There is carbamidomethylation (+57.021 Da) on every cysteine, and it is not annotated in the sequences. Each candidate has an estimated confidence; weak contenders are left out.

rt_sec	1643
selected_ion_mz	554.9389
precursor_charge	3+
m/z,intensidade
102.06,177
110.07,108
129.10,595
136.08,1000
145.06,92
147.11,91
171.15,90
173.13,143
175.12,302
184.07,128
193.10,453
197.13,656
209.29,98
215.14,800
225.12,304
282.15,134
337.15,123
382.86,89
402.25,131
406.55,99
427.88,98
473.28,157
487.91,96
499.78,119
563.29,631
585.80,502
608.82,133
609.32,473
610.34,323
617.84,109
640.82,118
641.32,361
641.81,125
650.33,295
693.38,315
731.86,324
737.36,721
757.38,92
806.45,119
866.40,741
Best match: GSGYQGDKIM[Oxidation]HAINR 0.99
PTMs: oxidation on M10 | Molecular formula: C69H111N23O23S | Calculated monoisotopic mass: 1661.7944 Da | Precursor mass error: +0.3 ppm | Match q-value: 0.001 | Source protein: Dipeptidyl peptidase 4 (DPP4, P27487) | Precursor neutral mass: 1661.795 Da | Residues whose order the peaks leave open: G1-S2, Y4-Q5, G6-D7, K8-I9, I13-N14
Annotation: 110.07 is Imm-H | 136.08 is Imm-Y | 145.06 is b2 | 175.12 is y1 | 184.07 is b3-H2O | 402.25 is y3 | 473.28 is y4 | 487.91 is y12 3+ | 499.78 is y8 2+ | 585.80 is y10 2+ | 610.34 is y5 | 640.82 is y11-H2O 2+ | 641.32 is y11-NH3 2+ | 693.38 is y6-CH4SO | 757.38 is y6

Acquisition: The sample was obtained from Homo sapiens. Sample details: run type: fraction series; material: kidney cortex biopsy, pooled; fraction: gel slice 07. For digestion, trypsin was used. Measurements were performed with Q Exactive HF as the instrument.